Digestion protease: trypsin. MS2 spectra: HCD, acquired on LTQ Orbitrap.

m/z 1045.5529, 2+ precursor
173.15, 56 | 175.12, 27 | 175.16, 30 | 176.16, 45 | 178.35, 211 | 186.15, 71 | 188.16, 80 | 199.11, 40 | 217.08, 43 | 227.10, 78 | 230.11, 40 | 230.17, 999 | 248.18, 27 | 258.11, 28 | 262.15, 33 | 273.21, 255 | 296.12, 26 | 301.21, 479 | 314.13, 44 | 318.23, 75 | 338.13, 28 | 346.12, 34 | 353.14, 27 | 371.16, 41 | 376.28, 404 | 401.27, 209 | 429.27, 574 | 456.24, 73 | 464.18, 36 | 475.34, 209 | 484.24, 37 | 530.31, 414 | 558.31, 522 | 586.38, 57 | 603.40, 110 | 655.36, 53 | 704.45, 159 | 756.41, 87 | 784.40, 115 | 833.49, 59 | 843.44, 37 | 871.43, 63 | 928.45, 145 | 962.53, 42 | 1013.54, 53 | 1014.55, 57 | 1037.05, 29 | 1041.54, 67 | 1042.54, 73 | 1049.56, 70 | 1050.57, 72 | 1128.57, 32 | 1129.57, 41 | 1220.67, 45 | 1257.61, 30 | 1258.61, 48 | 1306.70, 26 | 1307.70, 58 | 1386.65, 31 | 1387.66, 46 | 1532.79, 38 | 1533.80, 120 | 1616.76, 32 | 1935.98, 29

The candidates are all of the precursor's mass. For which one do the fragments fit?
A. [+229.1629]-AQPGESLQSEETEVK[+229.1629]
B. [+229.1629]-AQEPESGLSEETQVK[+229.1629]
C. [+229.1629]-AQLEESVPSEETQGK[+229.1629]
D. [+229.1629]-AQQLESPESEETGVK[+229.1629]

Choose B, [+229.1629]-AQEPESGLSEETQVK[+229.1629].

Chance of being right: 0.99
Fragment matches: int(EP-CO) = 199.11; int(ES) = 217.08; int(EP) = 227.10; int(TQ) = 230.11; whole tag = 230.17; int(QE) = 258.11; a1 = 273.21; int(PES-H2O) = 296.12; b1 = 301.21; int(PES) = 314.13; int(SEE) = 346.12; int(PESG) = 371.16; y1 = 376.28; a2 = 401.27; b2 = 429.27; y2 = 475.34; int(PESGL) = 484.24; a3 = 530.31; b3 = 558.31; y3-NH3 = 586.38; y3 = 603.40; b4 = 655.36; y4 = 704.45; a5 = 756.41; b5 = 784.40; y5 = 833.49; a6 = 843.44; b6 = 871.43; b7 = 928.45; y6 = 962.53; a8 = 1013.54; a8 M+1 = 1014.55; precursor-NH3++ = 1037.05; b8 = 1041.54; b8 M+1 = 1042.54; y7 = 1049.56; y7 M+1 = 1050.57; b9 = 1128.57; b9 M+1 = 1129.57; b10 = 1257.61; y10 = 1306.70; b11 = 1386.65; b11 M+1 = 1387.66; y12 = 1532.79